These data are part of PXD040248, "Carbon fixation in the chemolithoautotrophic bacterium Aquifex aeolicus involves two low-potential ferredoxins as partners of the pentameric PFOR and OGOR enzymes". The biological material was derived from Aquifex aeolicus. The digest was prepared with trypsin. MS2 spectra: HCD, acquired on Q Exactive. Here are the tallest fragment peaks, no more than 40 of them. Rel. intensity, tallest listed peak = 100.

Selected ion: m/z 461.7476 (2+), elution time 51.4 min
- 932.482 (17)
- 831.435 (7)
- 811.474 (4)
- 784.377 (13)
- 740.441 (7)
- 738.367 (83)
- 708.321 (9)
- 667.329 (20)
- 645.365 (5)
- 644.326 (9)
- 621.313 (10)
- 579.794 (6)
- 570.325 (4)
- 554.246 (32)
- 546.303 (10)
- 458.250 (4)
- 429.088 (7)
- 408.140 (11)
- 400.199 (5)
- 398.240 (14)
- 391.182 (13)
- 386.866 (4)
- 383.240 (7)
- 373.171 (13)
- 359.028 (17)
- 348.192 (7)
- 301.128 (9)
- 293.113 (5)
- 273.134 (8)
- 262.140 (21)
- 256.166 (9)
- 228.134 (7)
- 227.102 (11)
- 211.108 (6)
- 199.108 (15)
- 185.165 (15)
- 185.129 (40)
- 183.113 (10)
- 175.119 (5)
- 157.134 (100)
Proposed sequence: AIALYEDK
Chance of being right: 0.99
Mods: none | Elemental formula: C42H67N9O14 | Explained intensity: 59% | Bond coverage: 5 of 7 | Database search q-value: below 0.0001 | Protein match: ATPase dynein-related AAA domain-containing protein (aq_2011, O67811) | Protein positions: 221-228 | Species: Aquifex aeolicus | Neutral mass: 921.481 Da
Matched peaks: 157.13: a(2), 185.13: b(2), 256.17: b(3), 262.14: y(2), 293.11: YE internal, 348.19: ALY internal, 373.17: y(3)-H2O, 391.18: y(3), 408.14: YED internal, 554.25: y(4), 667.33: y(5), 738.37: y(6)
Another precursor seems to contribute: INPETGEVYHVK, charge 3, m/z 462.57; its peaks: 228.13: b(2), 383.24: y(3), 546.30: y(4), 831.44: y(7), 932.48: y(8)